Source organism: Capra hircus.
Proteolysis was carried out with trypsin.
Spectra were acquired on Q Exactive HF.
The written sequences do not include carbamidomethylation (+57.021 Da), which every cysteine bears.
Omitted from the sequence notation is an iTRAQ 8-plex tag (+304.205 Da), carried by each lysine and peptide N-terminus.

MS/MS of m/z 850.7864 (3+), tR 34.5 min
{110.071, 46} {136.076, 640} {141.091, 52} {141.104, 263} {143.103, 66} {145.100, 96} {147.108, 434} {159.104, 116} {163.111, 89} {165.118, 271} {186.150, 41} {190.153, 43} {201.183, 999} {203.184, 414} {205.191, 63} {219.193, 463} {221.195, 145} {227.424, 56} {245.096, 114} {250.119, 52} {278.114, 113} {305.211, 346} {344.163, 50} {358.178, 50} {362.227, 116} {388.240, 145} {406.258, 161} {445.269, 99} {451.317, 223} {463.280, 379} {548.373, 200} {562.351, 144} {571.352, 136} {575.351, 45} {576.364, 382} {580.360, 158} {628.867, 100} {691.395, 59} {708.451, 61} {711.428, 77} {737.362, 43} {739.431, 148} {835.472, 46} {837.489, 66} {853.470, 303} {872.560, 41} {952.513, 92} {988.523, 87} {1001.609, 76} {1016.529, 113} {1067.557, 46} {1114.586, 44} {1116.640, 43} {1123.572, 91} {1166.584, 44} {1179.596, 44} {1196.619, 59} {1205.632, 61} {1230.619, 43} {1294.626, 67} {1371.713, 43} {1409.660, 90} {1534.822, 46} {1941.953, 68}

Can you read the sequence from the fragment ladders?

In neutral form, the 3+ precursor at m/z 850.7864 has a mass of 2549.337 Da.

Reading from the C-terminal end, the y series starts at water plus a proton (19.018):
y1 451.317: +432.299 = K(+304.21)
y2 580.360: +129.043 = E
y ion 1534.822: +954.462 = residues left unassigned
Gap from the last y ion to MH+: 1015.52 = residues left unassigned

b ladder from the N-terminus, baseline proton = 1.007:
b1 406.258: +405.251 = T with the terminal +304.21
b2 463.280: +57.022 = G
b3 576.364: +113.084 = L/I
b4 739.431: +163.067 = Y
b5 853.470: +114.039 = N
b6 1016.529: +163.059 = Y
b7 1179.596: +163.067 = Y
b8 1294.626: +115.030 = D
b9 1409.660: +115.034 = D

From b 1409.660, y 580.360 and the neutral mass: 561.33 = perhaps E + K(+304.21) (order unknown)

That gives TGLYNYYDD<561.33>EK; these steps do not settle the rest. Leu and Ile weigh the same, so both are written L.

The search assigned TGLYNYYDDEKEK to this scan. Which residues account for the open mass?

EK(+304.21) accounts for the 561.33 gap (calc. 561.343).
Calculated mass 2549.342 Da; observed 2549.337 Da.

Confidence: 99%
Peak labels: 136.08 is immonium Y, 576.36 is b3+, 463.28 is b2+, 305.21 is whole tag, 853.47 is b5+, 451.32 is y1+, 548.37 is a3+, 406.26 is b1+, 580.36 is y2+, 739.43 is b4+, 562.35 is y2-H2O+, 571.35 is y4++, 1016.53 is b6+, 628.87 is y5++, 445.27 is b2-H2O+, 1409.66 is b9+, 711.43 is a4+, 1294.63 is b8+, 691.40 is EKE internal, 835.47 is b5-H2O+, 1534.82 is y7+, 1179.60 is b7+